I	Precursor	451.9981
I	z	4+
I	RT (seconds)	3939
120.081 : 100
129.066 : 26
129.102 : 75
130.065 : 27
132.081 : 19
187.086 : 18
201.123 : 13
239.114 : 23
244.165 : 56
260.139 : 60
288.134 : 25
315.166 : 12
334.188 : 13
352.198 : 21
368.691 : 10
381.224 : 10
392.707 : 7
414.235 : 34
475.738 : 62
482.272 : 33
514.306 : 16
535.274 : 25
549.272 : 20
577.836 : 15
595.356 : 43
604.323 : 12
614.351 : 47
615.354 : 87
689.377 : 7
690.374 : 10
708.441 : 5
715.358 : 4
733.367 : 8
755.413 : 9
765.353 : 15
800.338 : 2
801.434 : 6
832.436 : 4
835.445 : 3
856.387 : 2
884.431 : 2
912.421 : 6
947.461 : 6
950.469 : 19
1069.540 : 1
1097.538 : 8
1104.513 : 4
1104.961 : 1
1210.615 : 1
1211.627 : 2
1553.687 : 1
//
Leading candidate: GKLQGHDVDFLITHPK (confidence 0.98)
Monoisotopic mass: 1803.9632 Da
Precursor error: +0.1 ppm
Explained intensity: 48%
Protein: DNA-directed DNA/RNA polymerase mu (POLM, Q9NP87)
Species: Homo sapiens
Observed mass: 1803.963 Da
Stretches of unproven order: G1-D7, P15-K16
Matched peaks: 120.08 [imm. F], 129.10 [y1-H2O], 244.17 [y2], 334.19 [int. ITH-H2O], 352.20 [int. ITH], 368.69 [b7²⁺], 381.22 [y3], 475.74 [b9²⁺], 482.27 [y4], 549.27 [b10²⁺], 595.36 [y5], 604.32 [b6-NH3], 708.44 [y6], 835.45 [b8], 950.47 [b9], 1069.54 [a10], 1097.54 [b10], 1210.62 [b11], 1211.63 [b11 M+1]

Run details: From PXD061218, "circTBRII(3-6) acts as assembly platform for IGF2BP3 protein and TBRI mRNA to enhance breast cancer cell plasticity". The origin of the sample is Homo sapiens. RNA pull-down with biotinylated probes and streptavidin beads from MDA-MB-231 lysate; on-bead trypsin digestion; nano C18 LC-MS/MS (120 min gradient) on Orbitrap Exploris 480, data-dependent top 20 HCD. Protease: trypsin. Mass spectrometer: Orbitrap Exploris 480. Fragmentation method: HCD.